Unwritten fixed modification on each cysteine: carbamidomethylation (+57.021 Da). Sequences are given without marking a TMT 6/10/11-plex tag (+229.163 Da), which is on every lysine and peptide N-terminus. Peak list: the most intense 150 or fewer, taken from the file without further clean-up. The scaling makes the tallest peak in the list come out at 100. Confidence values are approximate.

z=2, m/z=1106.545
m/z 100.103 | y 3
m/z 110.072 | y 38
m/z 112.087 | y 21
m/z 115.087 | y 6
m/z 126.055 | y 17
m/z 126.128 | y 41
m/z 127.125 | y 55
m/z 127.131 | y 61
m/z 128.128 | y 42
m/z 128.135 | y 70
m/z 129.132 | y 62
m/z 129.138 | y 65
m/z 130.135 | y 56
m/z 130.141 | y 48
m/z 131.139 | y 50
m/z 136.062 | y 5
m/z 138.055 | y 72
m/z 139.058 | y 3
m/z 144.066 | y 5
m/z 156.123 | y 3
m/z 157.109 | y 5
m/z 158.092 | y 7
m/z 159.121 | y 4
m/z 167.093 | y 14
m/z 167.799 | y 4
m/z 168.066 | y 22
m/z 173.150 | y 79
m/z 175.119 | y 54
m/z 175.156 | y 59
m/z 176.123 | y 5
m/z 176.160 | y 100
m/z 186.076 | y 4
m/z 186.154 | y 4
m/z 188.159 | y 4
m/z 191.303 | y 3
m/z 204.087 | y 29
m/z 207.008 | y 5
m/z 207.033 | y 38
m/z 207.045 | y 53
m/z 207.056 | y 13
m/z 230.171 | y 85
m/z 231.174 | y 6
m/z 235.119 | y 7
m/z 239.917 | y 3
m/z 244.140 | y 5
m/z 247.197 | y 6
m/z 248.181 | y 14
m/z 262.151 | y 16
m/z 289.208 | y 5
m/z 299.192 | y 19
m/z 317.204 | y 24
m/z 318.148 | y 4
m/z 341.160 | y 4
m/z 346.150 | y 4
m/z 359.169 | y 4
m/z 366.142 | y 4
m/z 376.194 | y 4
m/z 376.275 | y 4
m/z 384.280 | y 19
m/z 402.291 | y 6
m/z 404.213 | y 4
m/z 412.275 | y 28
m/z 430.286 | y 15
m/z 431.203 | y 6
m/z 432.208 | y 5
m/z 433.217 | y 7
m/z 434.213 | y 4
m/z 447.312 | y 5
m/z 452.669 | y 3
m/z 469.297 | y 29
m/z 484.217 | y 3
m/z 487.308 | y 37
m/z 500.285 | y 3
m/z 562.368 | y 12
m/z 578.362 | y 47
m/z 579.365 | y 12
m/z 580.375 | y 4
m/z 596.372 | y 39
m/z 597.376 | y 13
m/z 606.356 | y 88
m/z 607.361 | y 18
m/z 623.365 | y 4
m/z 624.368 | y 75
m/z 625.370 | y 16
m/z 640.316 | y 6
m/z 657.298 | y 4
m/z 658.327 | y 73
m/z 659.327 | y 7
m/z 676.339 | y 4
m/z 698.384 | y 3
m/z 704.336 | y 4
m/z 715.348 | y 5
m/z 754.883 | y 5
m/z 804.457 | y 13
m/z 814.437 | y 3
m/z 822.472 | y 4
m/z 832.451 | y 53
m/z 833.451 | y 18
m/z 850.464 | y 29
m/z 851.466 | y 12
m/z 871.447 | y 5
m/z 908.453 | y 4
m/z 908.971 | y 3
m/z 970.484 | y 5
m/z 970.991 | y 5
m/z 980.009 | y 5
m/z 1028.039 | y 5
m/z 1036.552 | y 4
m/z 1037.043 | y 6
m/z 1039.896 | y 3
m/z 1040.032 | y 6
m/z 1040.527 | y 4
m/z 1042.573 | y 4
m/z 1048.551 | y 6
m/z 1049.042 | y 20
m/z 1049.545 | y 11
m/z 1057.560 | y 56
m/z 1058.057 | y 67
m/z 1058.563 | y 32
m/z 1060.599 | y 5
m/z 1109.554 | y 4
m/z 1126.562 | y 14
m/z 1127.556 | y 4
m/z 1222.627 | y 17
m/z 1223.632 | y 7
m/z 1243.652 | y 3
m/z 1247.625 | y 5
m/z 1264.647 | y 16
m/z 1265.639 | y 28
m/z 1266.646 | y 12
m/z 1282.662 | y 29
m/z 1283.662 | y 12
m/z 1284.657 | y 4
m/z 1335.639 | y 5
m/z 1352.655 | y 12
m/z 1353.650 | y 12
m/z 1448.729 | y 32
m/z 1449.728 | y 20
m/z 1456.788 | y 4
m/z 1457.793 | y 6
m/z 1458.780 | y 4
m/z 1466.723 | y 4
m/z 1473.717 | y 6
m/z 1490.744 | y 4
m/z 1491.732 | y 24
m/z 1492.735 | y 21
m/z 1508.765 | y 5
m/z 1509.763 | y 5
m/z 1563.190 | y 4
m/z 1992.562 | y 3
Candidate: SLGHPEPLS[+79.9663]NGRPQGNSR (0.85) or S[+79.9663]LGHPEPLSNGRPQGNSR (0.15)
The site of the modification is ambiguous.
Mods: phosphorylation on S9 | Theoretical neutral mass: 2211.0749 Da | From protein: Presenilin-1 (PSEN1, P49768) | Protein positions: 43-60 | Order not shown by the fragments: P5-E6, P7-L8, S9-N10, G11-R12, P13-Q14
What each peak is (top candidate): 175.119: y1+ | 262.151: y2+ | 376.194: y3+ | 433.217: y4+ | 658.327: y6+ | 871.447: y8+ | 317.204: b1+ | 430.286: b2+ | 487.308: b3+ | 624.368: b4+ | 850.464: b6+ | 1060.599: b8+ | 157.109: y1-H2O+ | 158.092: y1-NH3+ | 244.140: y2-H2O+ | 359.169: y3-NH3+ | 640.316: y6-H2O+ | 1264.647: y12-H3PO4+ | 1490.744: y14-H3PO4+ | 412.275: b2-H2O+ | 469.297: b3-H2O+ | 606.356: b4-H2O+ | 832.451: b6-H2O+ | 1456.788: b12-H3PO4+ | 289.208: a1+ | 402.291: a2+ | 596.372: a4+ | 822.472: a6+ | 1057.560: precursor-H3PO4++ | 484.217: int. PQGNS | 110.072: H immonium | 112.087: R-NH3 immonium | 230.171: tag ion | 126.128: reporter | 127.125: reporter | 127.131: reporter | 128.128: reporter | 128.135: reporter | 129.132: reporter | 129.138: reporter | 130.135: reporter | 130.141: reporter | 131.139: reporter | 176.123: y1+ M+1 | 231.174: tag ion M+1 | 434.213: y4+ M+1 | 597.376: a4+ M+1 | 607.361: b4-H2O+ M+1 | 625.370: b4+ M+1 | 659.327: y6+ M+1 | 833.451: b6-H2O+ M+1 | 851.466: b6+ M+1 | 1058.057: precursor-H3PO4++ M+1 | 1058.563: precursor-H3PO4++ M+2 | 1457.793: b12-H3PO4+ M+1 | 1458.780: b12-H3PO4+ M+2

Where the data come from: The sample was sourced from Homo sapiens. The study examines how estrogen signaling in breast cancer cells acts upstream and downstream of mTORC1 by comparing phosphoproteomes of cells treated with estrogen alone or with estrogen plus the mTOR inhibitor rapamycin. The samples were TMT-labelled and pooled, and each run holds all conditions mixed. Sample conditions: strain: MCF-7; material: cells; mixed conditions: estrogen; estrogen plus rapamycin. Instrument of acquisition: Q Exactive.